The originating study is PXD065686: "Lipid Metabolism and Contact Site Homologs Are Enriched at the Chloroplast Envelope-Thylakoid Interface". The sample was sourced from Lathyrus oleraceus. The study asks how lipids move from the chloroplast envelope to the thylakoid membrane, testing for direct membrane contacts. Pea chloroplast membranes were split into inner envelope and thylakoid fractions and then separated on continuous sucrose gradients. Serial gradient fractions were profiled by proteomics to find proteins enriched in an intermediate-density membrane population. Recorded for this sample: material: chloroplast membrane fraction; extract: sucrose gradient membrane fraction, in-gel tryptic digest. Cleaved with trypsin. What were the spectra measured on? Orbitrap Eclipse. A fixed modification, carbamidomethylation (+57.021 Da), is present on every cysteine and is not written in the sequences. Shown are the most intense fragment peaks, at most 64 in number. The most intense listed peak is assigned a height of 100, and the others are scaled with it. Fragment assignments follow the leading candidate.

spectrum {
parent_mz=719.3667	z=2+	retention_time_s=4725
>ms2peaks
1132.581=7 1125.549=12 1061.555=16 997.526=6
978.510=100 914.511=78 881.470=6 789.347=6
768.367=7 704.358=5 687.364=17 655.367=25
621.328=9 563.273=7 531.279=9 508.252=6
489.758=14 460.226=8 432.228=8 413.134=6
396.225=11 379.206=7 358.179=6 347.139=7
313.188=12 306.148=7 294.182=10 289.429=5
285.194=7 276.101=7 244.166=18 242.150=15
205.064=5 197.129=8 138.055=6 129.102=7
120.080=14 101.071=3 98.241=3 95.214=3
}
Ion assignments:
101.071: a(2)+
120.080: imm F
242.150: b(3)+
285.194: a(4)+
313.188: b(4)+
358.179: int M[Oxidation]PL
379.206: y(3)+
396.225: b(5)-CH4SO+
432.228: y(7)-H2O++
460.226: b(5)+
489.758: y(8)++
508.252: y(4)+
531.279: y(9)-CH4SO++
563.273: y(9)++
621.328: y(5)+
687.364: precursor-CH4SO++
768.367: y(6)+
881.470: y(7)+
914.511: y(8)-CH4SO+
978.510: y(8)+
1125.549: y(9)+
1132.581: y(10)-CH4SO+
Best candidate: GALAM[Oxidation]PLM[Oxidation]IEGFR
Match probability: 99%
Modified residues: oxidation on M5 and oxidation on M8
Chemical formula: C63H104N16O18S2
Precursor error: +2.3 ppm
Matched intensity: 71%
Bonds covered: 8 of 12
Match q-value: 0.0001
Measured neutral mass: 1436.719 Da